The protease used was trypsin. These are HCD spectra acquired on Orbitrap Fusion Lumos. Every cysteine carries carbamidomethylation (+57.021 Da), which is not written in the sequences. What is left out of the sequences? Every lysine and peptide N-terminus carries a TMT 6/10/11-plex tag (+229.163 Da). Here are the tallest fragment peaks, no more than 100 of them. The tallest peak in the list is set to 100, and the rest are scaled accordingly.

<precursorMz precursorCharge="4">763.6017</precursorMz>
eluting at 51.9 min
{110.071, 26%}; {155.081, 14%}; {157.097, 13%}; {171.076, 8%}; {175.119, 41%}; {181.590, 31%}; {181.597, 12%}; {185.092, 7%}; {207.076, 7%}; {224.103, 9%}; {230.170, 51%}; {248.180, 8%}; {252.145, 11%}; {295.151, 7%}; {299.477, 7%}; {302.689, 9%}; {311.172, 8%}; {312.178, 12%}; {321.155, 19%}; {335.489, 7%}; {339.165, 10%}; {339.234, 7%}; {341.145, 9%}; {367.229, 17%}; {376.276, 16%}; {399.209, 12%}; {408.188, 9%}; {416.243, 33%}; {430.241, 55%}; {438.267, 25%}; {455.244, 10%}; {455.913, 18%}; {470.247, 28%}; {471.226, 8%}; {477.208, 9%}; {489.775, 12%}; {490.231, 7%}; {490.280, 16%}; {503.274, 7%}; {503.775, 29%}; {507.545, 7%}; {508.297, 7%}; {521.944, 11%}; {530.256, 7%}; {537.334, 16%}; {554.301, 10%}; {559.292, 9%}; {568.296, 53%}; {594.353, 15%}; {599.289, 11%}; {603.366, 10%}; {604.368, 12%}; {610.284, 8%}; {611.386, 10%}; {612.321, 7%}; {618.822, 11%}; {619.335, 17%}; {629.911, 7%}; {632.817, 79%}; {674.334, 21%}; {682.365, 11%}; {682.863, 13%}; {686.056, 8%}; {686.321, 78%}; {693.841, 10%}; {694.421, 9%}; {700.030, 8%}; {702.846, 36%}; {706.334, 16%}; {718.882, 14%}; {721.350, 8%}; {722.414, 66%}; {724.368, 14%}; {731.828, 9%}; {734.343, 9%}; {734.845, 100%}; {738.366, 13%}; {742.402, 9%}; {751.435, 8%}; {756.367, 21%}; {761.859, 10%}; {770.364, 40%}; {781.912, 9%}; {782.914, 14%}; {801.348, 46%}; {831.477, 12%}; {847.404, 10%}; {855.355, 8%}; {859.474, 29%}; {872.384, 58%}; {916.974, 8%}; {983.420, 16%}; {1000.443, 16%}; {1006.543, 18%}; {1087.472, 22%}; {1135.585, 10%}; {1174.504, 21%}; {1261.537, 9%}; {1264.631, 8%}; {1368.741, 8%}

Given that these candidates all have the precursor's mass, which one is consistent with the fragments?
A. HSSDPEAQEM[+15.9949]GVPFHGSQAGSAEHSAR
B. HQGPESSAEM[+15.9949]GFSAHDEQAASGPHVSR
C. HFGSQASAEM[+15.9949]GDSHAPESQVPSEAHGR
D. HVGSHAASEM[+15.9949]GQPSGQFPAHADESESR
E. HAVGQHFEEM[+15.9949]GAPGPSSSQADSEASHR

Selected: E, HAVGQHFEEM[+15.9949]GAPGPSSSQADSEASHR.

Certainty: firm, 99%
Fragment annotation: 110.071 [Imm-H], 155.081 [int PG], 157.097 [int VG], 175.119 [y1], 185.092 [int PS], 230.170 [whole tag], 295.151 [y2-NH3], 312.178 [y2], 339.165 [int PGPS], 339.234 [a1], 367.229 [b1], 399.209 [y3], 430.241 [b6++], 438.267 [b2], 470.247 [y4], 471.226 [b10+++], 490.231 [b11+++], 503.775 [b7++], 537.334 [b3], 559.292 [b8-H2O++], 568.296 [b8++], 594.353 [b4], 599.289 [y5], 632.817 [b9++], 686.321 [y6], 694.421 [a5], 706.334 [b10++], 722.414 [b5], 734.845 [b11++], 770.364 [b12++], 801.348 [y7], 831.477 [a6], 847.404 [b14++], 855.355 [y8-NH3], 859.474 [b6], 872.384 [y8], 983.420 [y9-NH3], 1000.443 [y9], 1006.543 [b7], 1087.472 [y10], 1135.585 [b8], 1174.504 [y11], 1261.537 [y12], 1264.631 [b9]